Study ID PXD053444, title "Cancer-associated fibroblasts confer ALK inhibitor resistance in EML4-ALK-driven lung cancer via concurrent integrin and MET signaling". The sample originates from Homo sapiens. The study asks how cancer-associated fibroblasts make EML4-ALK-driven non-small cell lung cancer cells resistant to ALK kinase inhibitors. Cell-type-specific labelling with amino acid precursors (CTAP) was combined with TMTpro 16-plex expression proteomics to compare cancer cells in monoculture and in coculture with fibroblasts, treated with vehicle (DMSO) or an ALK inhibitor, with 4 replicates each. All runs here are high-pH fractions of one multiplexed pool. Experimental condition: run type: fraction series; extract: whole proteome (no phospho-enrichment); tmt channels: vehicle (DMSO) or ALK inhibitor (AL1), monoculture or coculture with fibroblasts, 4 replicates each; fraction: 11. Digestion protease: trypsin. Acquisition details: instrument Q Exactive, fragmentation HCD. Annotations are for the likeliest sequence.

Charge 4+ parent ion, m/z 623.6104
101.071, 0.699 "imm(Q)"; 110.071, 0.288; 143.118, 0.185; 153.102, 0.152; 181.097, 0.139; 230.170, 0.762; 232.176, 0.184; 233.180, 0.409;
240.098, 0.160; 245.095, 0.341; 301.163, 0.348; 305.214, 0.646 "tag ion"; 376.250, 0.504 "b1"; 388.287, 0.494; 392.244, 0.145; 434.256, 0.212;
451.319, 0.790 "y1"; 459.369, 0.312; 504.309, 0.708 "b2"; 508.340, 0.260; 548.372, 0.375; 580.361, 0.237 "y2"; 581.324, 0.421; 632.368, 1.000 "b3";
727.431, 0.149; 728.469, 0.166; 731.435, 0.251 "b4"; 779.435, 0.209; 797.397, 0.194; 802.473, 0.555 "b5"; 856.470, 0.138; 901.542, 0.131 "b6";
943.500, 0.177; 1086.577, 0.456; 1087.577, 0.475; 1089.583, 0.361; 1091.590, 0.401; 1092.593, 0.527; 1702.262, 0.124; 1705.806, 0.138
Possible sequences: {"[+304.2071]-AQQVAVQEQEIARREK[+304.2071]": "99%"}
PTMs: a TMTpro tag on the N-terminus and a TMTpro tag on K16
Precursor mass error: -1.6 ppm
Cleavages seen: 8 of 15
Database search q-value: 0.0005
Observed mass: 2490.412 Da
Residues the ladder does not order: Q7-R14